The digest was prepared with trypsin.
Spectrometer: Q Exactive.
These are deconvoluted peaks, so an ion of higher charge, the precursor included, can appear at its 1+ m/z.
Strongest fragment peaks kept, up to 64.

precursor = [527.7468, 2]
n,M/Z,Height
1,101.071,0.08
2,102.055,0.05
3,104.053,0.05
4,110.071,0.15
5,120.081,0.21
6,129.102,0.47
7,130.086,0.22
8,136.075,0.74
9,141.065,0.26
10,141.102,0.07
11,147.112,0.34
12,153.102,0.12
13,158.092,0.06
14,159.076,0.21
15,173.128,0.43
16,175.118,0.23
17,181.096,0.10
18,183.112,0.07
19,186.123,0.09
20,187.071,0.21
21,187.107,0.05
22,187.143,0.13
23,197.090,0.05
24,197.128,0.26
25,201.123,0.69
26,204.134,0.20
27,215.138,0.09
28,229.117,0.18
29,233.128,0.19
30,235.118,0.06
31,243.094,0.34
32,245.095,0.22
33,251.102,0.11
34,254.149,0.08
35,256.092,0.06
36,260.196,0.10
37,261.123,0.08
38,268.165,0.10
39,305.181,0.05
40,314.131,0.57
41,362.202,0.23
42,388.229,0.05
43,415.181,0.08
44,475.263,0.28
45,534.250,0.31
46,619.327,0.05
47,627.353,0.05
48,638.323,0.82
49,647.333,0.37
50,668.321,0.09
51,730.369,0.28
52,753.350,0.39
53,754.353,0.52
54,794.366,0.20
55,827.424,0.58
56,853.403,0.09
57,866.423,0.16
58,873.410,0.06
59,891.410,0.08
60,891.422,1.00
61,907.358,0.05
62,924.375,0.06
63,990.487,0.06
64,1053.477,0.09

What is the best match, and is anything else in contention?
YPM(ox)LGDGTGK (99%)

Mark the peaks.
104.053: immonium M | 129.102: y_1-H2O | 130.086: y_1-NH3 | 136.075: immonium Y | 147.112: y_1 | 186.123: y_2-H2O | 187.107: y_2-NH3 | 204.134: y_2 | 233.128: a_2 | 261.123: b_2 | 305.181: y_3 | 362.202: y_4 | 534.250: y_6 | 647.333: y_7 | 730.369: y_8-CH4SO | 794.366: y_8 | 827.424: y_9-CH4SO | 873.410: y_9-H2O | 891.422: y_9

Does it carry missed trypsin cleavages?
None were missed.

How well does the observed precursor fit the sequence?
Calculated m/z 527.7473 implies an error of -1.0 ppm.

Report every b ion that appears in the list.
b2.